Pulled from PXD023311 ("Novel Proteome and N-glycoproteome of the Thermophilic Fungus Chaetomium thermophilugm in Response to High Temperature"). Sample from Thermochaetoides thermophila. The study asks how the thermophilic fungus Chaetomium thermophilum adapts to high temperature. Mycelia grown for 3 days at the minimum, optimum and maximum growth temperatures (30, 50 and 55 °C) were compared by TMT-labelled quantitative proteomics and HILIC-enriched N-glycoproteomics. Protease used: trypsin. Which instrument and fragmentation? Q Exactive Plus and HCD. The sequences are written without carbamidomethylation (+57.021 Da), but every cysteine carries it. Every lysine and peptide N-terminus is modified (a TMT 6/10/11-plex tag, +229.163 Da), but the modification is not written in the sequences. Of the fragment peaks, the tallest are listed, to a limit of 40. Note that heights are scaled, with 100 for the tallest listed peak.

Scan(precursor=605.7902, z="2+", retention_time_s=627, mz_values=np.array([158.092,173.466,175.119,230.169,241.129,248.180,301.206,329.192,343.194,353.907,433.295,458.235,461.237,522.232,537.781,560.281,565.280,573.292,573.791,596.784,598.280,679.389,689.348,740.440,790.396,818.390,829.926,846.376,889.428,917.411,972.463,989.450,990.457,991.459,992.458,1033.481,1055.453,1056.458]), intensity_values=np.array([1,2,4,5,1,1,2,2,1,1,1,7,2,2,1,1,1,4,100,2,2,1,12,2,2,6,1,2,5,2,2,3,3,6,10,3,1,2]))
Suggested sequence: ACIDEAM[+15.9949]R (almost certain, 99%)
Modified residues: oxidation on M7
Calculated mass: 1209.5685 Da
Share of listed intensity explained: 76%
Backbone bonds with an ion: 6 of 7
Source protein: Uncharacterized protein (CTHT_0020030, G0S382)
Position in protein: 359-366
Precursor neutral mass: 1209.566 Da
Ion assignments: 175.12 y1; 522.23 y4; 301.21 b1; 461.24 b2; 689.35 b4; 818.39 b5; 889.43 b6; 158.09 y1-NH3; 329.19 y3-CH4SO; 458.24 y4-CH4SO; 846.38 y7-CH4SO; 972.46 b7-CH4SO; 790.40 a5; 573.79 parent-CH4SO^2; 596.78 parent-H2O^2; 230.17 intact tag